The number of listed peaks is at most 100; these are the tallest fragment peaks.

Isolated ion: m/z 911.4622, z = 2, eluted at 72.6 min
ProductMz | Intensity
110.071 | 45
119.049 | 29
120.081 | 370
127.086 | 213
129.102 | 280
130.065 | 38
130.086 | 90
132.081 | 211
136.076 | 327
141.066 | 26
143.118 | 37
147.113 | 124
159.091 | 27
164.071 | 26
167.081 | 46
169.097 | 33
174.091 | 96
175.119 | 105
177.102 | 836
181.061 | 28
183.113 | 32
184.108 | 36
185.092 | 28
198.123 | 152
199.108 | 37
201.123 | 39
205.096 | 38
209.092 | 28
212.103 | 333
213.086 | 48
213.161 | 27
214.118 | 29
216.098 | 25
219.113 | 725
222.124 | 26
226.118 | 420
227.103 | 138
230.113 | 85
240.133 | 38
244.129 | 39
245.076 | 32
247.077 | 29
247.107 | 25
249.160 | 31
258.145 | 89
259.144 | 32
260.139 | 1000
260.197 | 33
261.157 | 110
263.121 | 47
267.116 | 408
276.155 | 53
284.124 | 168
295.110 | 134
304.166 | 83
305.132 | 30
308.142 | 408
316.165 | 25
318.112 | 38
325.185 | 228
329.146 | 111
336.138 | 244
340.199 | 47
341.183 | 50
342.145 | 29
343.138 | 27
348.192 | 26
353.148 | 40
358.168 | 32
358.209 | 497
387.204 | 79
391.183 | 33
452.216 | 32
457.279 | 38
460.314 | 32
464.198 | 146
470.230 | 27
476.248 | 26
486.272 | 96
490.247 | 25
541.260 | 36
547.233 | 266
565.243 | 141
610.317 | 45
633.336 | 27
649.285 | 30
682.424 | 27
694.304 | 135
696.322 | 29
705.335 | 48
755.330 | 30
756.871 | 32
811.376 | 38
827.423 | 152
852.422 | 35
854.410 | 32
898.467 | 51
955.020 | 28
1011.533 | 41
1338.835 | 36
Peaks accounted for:
ion	m/z
a1	177.10
y3	358.21
a2	308.14
Imm-F	120.08
y1-H2O	129.10
b4-H2O	547.23
b2	336.14
int. PEG	284.12
y8	827.42
b3	464.20
b4	565.24
b5-H2O	694.30
y1	147.11
y2	261.16
y1-NH3	130.09
y9	898.47
y3-NH3	341.18
y3-H2O	340.20
y10	1011.53
y2-NH3	244.13
y4	457.28
b1	205.10
b6	811.38
int. TFV	348.19
int. QTFV	476.25
Interpretation: (cam)-FMQTFVLAPEGSVPNK
Assignment confidence: 0.90
Precursor mass error: -1.8 ppm
Intensity explained: 39%
Backbone bonds with an ion: 11 of 15
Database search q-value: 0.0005
Protein: Ras GTPase-activating protein-binding protein 2 (G3BP2, Q9UN86)
Location: 108-123
Species: Homo sapiens
Neutral mass: 1820.910 Da

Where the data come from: Species of origin: Homo sapiens. Recorded for this sample: strain: HEK293T; material: cells; genotype: control shRNA; treatment: RAD52-FLAG bait; extract: anti-FLAG immunoprecipitation. The proteins underwent trypsin digestion. Mass spectrometer Q Exactive, fragmentation HCD.